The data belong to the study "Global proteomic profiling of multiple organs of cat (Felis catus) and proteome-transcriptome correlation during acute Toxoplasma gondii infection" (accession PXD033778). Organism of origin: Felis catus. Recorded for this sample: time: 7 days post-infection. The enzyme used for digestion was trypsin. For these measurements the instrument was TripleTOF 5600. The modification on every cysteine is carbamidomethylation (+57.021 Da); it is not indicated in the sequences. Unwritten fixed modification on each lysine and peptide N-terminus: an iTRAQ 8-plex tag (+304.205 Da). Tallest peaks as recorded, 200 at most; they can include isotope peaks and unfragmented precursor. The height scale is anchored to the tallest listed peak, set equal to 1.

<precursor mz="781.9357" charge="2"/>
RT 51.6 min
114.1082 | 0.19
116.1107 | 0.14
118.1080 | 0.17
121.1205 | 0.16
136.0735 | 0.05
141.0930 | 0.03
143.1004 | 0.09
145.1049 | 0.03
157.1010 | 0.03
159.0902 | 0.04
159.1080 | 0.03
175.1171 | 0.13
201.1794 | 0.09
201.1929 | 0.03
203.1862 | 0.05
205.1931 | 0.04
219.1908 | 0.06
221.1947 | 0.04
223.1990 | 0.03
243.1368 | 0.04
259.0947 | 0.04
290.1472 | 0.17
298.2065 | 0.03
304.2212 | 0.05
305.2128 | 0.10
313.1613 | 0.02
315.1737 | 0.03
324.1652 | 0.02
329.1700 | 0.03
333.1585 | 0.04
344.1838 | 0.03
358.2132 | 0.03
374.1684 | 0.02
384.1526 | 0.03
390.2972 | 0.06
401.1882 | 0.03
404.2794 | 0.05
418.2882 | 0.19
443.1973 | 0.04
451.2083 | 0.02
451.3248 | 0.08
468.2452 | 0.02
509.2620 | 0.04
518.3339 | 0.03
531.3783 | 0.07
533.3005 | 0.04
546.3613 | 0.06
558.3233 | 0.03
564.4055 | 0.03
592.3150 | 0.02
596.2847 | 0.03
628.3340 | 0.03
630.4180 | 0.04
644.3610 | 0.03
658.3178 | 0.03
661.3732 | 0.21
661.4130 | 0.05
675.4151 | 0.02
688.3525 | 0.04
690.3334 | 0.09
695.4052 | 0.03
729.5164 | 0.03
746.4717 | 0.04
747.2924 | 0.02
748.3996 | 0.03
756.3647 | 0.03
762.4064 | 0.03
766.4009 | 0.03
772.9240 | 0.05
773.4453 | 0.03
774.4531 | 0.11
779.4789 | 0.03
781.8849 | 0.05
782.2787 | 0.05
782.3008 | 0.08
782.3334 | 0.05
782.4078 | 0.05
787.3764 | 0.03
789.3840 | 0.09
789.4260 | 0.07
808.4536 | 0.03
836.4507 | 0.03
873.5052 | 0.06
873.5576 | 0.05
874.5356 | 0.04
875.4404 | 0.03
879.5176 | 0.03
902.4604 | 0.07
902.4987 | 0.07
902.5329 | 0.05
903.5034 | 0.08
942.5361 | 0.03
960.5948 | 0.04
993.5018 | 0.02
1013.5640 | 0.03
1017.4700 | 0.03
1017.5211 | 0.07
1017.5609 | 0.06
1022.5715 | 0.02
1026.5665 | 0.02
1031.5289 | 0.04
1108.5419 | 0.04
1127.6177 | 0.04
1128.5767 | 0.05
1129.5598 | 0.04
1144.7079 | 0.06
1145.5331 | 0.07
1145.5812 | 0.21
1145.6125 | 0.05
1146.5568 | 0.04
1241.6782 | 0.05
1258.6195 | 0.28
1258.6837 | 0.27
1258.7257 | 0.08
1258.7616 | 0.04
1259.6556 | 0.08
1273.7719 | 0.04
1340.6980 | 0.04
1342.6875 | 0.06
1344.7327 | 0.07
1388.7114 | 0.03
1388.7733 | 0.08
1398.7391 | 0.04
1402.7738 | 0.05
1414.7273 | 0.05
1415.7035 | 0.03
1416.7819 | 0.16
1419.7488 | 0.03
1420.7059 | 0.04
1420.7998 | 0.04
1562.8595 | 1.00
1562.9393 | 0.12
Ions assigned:
b3: 661.3732
y10: 1145.5812
tag reporter: 114.1082
tag reporter: 118.1080
y2: 290.1472
tag reporter: 121.1205
tag reporter: 116.1107
y1: 175.1171
b4: 774.4531
tag ion: 305.2128
y6: 690.3334
b10: 1388.7733
y9: 1017.5211
y7: 789.4260
y8: 902.4987
b2: 546.3613
a1: 390.2972
b8: 1144.7079
prec-H2O^2: 772.9240
y9^2: 509.2620
a4: 746.4717
b3-NH3: 644.3610
Assignment: LQDIVSALEDR (almost certain, 99%)
Formula: C60[13C]7H115N18[15N]O23
Error: -3.2 ppm
Share of listed intensity explained: 27%
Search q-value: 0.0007
From protein: Inositol 1,4,5-trisphosphate receptor (ITPR1, A0ABI7W0Q8)
Taxon: Felis catus